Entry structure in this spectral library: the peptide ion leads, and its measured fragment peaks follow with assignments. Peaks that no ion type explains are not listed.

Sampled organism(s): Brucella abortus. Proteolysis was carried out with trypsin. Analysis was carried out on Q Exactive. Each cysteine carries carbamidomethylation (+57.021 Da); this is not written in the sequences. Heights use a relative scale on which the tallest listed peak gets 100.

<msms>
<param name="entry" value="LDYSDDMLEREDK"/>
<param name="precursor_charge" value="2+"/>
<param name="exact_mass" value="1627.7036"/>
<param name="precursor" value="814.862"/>
<mz>129.103 130.087 136.076 147.113 201.125 223.108 229.119 251.103 262.141 279.098 318.095 348.118 366.131 392.184 481.160 518.246 547.287 575.756 619.274 676.333 691.802 700.807 749.813 758.316 771.399 789.409 805.855 920.452 1035.481 1150.511 1219.537 1220.536 1237.541 1400.610 1482.624 1515.619</mz>
<RelativeIntensity>4 7 100 15 21 7 39 31 14 6 4 6 7 5 14 4 22 4 23 21 7 60 4 32 8 35 7 50 49 48 6 7 67 25 7 8</RelativeIntensity>
<ion>"y1-H2O+" "y1-NH3+" "imm(Y)" "y1+" "a2+" "int. YS-CO" "b2+" "int. YS" "y2+" "int. DY" "int. SDD" "int. DYS-H2O" "int. DYS" "b3+" "int. DYSD" "y8++" "y4+" "y9++" "y10++" "y5+" "y11-H2O++" "y11++" "y12-NH3++" "y12++" "y6-H2O+" "y6+" "precursor-H2O++" "y7+" "y8+" "y9+" "y10-H2O+" "b10-H2O+" "y10+" "y11+" "b12+" "y12+"</ion>
</msms>
Assignment confidence: 0.99

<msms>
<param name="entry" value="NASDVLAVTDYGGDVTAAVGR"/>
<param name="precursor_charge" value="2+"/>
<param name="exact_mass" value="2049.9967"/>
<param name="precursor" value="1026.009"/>
<mz>186.088 232.142 388.146 470.188 487.213 574.332 600.298 654.308 671.334 673.397 902.466 1065.541 1180.554 1281.615 1380.676 1451.717 1564.781</mz>
<RelativeIntensity>12 7 23 6 7 8 8 10 25 12 27 41 39 100 45 51 34</RelativeIntensity>
<ion>"b2+" "y2+" "b4+" "b5-NH3+" "b5+" "y6+" "b6+" "b7-NH3+" "b7+" "y7+" "y10+" "y11+" "y12+" "y13+" "y14+" "y15+" "y16+"</ion>
</msms>
Assignment confidence: 0.99

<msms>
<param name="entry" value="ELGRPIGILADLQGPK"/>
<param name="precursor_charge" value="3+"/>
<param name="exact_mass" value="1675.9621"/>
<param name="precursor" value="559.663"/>
<mz>157.134 185.130 215.140 226.157 244.166 300.156 301.187 353.206 412.219 429.246 438.247 542.330 648.380 657.360 705.406 717.931 723.419 728.395 808.503 818.490 836.500 841.482 949.583</mz>
<RelativeIntensity>6 3 21 5 16 5 33 4 4 13 28 35 10 54 64 24 28 100 17 51 30 50 4</RelativeIntensity>
<ion>"int. LA-CO" "int. LA" "a2+" "y2-H2O+" "y2+" "b3+" "y3+" "b7-H2O++" "y4-NH3+" "y4+" "b4-H2O+" "y5+" "b6-H2O+" "y6+" "b7-H2O+" "y14++" "b7+" "y7+" "a8+" "b8-H2O+" "b8+" "y8+" "b9+"</ion>
</msms>
Assignment confidence: 0.99